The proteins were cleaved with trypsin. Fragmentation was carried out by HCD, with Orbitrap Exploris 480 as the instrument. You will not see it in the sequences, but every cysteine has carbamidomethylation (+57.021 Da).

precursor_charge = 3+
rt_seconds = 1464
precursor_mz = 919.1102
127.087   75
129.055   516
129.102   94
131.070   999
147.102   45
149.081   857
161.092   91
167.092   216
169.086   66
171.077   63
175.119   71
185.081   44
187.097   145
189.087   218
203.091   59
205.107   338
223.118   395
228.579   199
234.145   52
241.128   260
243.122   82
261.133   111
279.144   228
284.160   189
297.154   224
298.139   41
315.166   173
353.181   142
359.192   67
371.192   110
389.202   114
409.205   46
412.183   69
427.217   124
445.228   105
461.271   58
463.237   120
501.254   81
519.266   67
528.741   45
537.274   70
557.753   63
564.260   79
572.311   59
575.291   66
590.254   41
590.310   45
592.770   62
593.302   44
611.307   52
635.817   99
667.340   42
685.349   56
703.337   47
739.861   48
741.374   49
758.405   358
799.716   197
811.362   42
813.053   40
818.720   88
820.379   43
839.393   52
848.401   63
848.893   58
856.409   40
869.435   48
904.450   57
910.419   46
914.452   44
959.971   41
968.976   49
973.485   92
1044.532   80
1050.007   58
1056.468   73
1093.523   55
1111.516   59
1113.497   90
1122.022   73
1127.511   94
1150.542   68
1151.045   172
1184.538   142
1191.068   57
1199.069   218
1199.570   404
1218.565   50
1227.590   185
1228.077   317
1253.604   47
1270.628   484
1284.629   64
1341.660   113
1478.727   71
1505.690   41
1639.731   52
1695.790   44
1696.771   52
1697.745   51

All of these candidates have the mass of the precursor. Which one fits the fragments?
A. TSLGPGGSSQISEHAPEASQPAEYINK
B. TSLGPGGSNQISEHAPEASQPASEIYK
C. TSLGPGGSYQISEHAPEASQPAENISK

C (TSLGPGGSYQISEHAPEASQPAENISK). Matched b and y ions per candidate: 8 for A, 8 for B and 22 for C.

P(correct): 0.99
Ion assignments: y2 = 234.15 | y4 = 461.27 | y5 = 590.31 | y7 = 758.41 | y9 = 973.49 | y10 = 1044.53 | y12 = 1270.63 | y12++ = 635.82 | y13 = 1341.66 | y14 = 1478.73 | y14++ = 739.86 | y17++ = 904.45 | y19++ = 1050.01 | y20++ = 1093.52 | y21++ = 1122.02 | y22++ = 1150.54 | y23++ = 1199.07 | y24++ = 1227.59 | y24+++ = 818.72 | b2 = 189.09 | b4 = 359.19 | b9 = 820.38 | b17++ = 856.41 | y1-H2O = 129.10 | y5-H2O = 572.31 | y7-NH3 = 741.37 | y7-NH3++ = 371.19 | y8-NH3 = 869.44 | y12-NH3 = 1253.60 | y16-NH3++ = 839.39 | y18-NH3++ = 959.97 | y24-H2O++ = 1218.57 | b2-H2O = 171.08 | b3-H2O = 284.16 | a2 = 161.09 | int(QPA) = 297.15 | int(APE) = 298.14 | int(NIS) = 315.17 | int(PAEN) = 412.18 | int(PGGSYQ) = 590.25 | y22++ iso1 = 1151.05 | y23++ iso1 = 1199.57